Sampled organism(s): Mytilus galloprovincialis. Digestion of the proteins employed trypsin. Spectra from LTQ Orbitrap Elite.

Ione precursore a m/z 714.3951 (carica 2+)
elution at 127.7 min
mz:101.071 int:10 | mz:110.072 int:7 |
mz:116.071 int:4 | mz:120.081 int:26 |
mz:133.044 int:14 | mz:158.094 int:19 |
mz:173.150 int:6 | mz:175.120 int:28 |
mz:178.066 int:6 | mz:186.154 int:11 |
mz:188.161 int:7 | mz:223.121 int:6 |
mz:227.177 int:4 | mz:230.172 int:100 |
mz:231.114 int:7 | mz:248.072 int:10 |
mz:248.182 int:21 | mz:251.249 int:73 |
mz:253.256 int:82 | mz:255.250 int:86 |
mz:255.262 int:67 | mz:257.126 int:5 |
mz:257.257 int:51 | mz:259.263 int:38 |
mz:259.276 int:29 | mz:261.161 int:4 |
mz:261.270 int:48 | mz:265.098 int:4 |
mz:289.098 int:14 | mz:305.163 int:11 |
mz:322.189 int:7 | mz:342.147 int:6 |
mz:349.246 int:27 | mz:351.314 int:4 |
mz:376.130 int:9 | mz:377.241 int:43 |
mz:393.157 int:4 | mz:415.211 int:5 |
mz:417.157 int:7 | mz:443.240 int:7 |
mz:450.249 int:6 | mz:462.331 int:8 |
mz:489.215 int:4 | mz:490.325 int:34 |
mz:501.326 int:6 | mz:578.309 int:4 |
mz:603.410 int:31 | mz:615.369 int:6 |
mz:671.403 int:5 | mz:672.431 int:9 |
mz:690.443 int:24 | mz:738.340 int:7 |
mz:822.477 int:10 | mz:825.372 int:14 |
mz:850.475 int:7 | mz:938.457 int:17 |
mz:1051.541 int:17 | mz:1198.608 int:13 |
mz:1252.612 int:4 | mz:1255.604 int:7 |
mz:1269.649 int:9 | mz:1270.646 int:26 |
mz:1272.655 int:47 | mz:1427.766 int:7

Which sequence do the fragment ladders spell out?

The precursor ion (m/z 714.3951, charge 2+) has a neutral mass of 1426.776 Da.

Reading the y ions from the C-terminus, with water plus a proton (19.018) as the start:
y1 175.120: +156.102 = R
y2 322.189: +147.069 = F
y3 450.249: +128.060 = Q
y4 578.309: +128.060 = Q
y5 738.340: +160.031 = C(+57.02)
y6 825.372: +87.032 = S
y7 938.457: +113.085 = L/I
y8 1051.541: +113.084 = L/I
Last y -> MH+ (whole peptide): 376.24 = F with the terminal +229.16

Reading the b ions from the N-terminus, with a proton (1.007) as the start:
b1 377.241: +376.234 = F with the terminal +229.16
b2 490.325: +113.084 = L/I
b3 603.410: +113.085 = L/I
b4 690.443: +87.033 = S
b5 850.475: +160.032 = C(+57.02)

[+229.1629]-FILSC[+57.0215]QQFR, calculated mass 1426.759 Da, is the peptide that was matched. These steps cannot tell L from I.

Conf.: 0.99
Marked peaks: intact tag (230.172), b1 (377.241), b2 (490.325), b3 (603.410), y1 (175.120), a1 (349.246), imm(F) (120.081), b4 (690.443), y1-17 (158.094), y7 (938.457), y8 (1051.541), y6 (825.372), imm(C(cam)) (133.044), y2-17 (305.163), imm(Q) (101.071), a5 (822.477), b4-18 (672.431), internal-SC[+57.0215]Q (376.130), a2 (462.331), b5 (850.475), internal-C[+57.0215]QQ (417.157), precursor (1427.766), y5 (738.340), y2 (322.189), y3 (450.249), y4 (578.309), internal-LSC[+57.0215]Q (489.215)